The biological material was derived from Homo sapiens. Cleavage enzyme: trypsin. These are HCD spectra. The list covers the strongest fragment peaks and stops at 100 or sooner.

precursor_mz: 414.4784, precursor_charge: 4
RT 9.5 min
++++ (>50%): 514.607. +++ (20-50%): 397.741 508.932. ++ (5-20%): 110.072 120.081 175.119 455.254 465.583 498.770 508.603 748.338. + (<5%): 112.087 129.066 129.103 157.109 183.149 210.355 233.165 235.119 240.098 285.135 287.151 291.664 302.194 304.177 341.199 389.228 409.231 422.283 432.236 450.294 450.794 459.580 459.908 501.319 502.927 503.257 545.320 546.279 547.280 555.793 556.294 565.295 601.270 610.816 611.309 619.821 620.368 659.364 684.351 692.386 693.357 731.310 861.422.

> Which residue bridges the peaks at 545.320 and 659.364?
The gap amounts to 114.044; the matching residue is asparagine (N) at residue mass 114.043.

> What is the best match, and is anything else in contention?
IFRQNSDLVNHRR
Conf.: 99%

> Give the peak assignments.
- y12³⁺, 514.607
- y6²⁺, 397.741
- y11³⁺, 465.583
- y1, 175.119
- y7²⁺, 455.254
- F immonium, 120.081
- y8²⁺, 498.770
- H immonium, 110.072
- a2, 233.165
- y5²⁺, 341.199
- y4-NH3, 565.295
- y10²⁺, 619.821
- y9²⁺+i, 556.294
- b7, 861.422
- y6-NH3²⁺, 389.228
- y9²⁺, 555.793
- y10-NH3²⁺, 611.309
- R-NH3 immonium, 112.087
- y4²⁺, 291.664
- b5, 659.364
- b4, 545.320
- y9-NH3²⁺, 547.280
- int. FR, 304.177
- int. FRQN, 546.279
- y1-H2O, 157.109
- y10-H2O²⁺, 610.816
- int. FRQ, 432.236

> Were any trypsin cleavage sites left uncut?
2, located after R3 and R12.

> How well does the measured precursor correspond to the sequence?
m/z (calc) = 414.4776; error = +2.0 ppm.

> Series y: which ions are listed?
y1, y4, y5, y6, y7, y8, y9, y10, y11 and y12.

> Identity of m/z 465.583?
The signal at m/z 465.583 corresponds to y11³⁺, namely the last 11 residues (RQNSDLVNHRR), charge 3+.